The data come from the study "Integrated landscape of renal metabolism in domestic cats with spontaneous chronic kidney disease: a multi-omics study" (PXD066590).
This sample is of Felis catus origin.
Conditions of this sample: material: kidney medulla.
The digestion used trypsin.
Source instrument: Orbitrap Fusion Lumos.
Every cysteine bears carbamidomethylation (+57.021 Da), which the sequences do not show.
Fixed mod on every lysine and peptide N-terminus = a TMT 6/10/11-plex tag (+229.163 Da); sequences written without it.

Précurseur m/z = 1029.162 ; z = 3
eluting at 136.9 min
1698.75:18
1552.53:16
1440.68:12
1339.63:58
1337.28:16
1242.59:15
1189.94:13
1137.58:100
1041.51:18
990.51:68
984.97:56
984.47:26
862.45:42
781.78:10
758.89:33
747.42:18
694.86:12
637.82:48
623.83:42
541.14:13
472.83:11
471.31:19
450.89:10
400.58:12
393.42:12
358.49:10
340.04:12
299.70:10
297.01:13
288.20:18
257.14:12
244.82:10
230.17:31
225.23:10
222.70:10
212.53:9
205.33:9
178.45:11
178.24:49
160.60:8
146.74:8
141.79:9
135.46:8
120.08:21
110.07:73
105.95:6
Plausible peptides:
#1 LQFEDQFHIEETPSCTSNYLELR: 99%
Mods: only the fixed ones | Elemental formula: C133[13C]4H206N33[15N]O45S | Theoretical neutral mass: 3084.4702 Da | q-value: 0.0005 | Protein match: Cubilin (CUBN, A0ABI7YTC7)
Labelled peaks:
1698.75:18 "?"
1552.53:16 "?"
1440.68:12 "y12"
1339.63:58 "y11"
1337.28:16 "?"
1242.59:15 "y10"
1189.94:13 "?"
1137.58:100 "b7"
1041.51:18 "?"
990.51:68 "b6"
984.97:56 "?"
984.47:26 "?"
862.45:42 "b5"
781.78:10 "?"
758.89:33 "b10²⁺"
747.42:18 "b4"
694.86:12 "?"
637.82:48 "b8²⁺"
623.83:42 "?"
541.14:13 "?"
472.83:11 "?"
471.31:19 "b2"
450.89:10 "?"
400.58:12 "?"
393.42:12 "?"
358.49:10 "?"
340.04:12 "?"
299.70:10 "?"
297.01:13 "?"
288.20:18 "y2"
257.14:12 "?"
244.82:10 "?"
230.17:31 "tag ion"
225.23:10 "?"
222.70:10 "?"
212.53:9 "?"
205.33:9 "?"
178.45:11 "?"
178.24:49 "?"
160.60:8 "?"
146.74:8 "?"
141.79:9 "?"
135.46:8 "?"
120.08:21 "F immonium"
110.07:73 "H immonium"
105.95:6 "?"